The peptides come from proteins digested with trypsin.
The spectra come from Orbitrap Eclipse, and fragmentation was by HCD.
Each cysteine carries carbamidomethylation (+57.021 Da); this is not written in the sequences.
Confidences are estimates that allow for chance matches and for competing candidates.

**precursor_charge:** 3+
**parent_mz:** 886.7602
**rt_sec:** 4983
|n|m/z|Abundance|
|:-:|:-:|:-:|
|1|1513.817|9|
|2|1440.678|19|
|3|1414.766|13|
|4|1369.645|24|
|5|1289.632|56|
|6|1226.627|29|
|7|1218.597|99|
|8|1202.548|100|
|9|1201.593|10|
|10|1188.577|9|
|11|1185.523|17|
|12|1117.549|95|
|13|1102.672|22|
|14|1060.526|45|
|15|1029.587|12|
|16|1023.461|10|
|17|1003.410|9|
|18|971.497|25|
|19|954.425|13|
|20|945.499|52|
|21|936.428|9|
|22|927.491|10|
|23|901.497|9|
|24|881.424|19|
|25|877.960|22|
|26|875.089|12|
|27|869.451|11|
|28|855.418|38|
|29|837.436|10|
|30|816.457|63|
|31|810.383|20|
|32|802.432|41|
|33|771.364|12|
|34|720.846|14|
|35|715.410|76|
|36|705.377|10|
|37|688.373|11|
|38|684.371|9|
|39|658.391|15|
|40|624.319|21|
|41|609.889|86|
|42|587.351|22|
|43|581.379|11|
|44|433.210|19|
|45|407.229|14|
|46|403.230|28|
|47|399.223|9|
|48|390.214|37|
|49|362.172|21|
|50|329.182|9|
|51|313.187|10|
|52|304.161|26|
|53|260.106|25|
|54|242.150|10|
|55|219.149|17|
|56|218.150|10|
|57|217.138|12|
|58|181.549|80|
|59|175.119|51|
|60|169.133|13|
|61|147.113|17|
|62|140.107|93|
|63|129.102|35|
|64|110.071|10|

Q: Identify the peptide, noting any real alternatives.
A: LMELHGEGSSSGK(+56.03)ATGDETGAK(+56.03)VER
Estimated confidence: probable

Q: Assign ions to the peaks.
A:
110.07: immonium H
175.12: y1+
217.14: a2+
242.15: internal GK(+56.03)
304.16: y2+
313.19: internal GK(+56.03)A
329.18: internal SGK(+56.03)
403.23: y3+
587.35: y4+
624.32: b5+
658.39: y5+
715.41: y6+
720.85: b14++
771.36: b15++
810.38: b7+
816.46: y7+
927.49: y8-H2O+
936.43: b9-H2O+
945.50: y8+
1023.46: b10-H2O+
1060.53: y9+
1117.55: y10+
1185.52: b12+
1218.60: y11+
1289.63: y12+
1369.65: b13+
1440.68: b14+

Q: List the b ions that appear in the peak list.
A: b5, b7, b12, b13, b14 and b15.